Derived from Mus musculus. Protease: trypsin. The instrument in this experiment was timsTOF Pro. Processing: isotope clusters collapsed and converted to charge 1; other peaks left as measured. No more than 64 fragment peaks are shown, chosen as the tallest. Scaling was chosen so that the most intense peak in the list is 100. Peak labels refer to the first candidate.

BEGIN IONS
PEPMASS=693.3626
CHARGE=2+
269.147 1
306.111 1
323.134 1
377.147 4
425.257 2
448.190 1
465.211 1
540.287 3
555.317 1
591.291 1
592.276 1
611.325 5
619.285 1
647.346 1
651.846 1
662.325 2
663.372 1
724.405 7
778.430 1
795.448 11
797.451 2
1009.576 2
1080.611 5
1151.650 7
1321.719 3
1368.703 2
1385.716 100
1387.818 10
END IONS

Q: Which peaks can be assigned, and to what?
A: 306.111 (b3); 377.147 (b4); 425.257 (y3); 540.287 (y4); 611.325 (y5); 662.325 (b6); 724.405 (y6); 778.430 (y7-NH3); 795.448 (y7); 1009.576 (y8); 1080.611 (y9); 1151.650 (y10); 1385.716 (prec)

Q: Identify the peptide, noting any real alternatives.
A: M[Oxidation]SAAK[hydroxyisobutyryl]AIADHIR
Confidence: 90%

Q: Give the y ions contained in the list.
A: y3, y4, y5, y6, y7, y8, y9 and y10.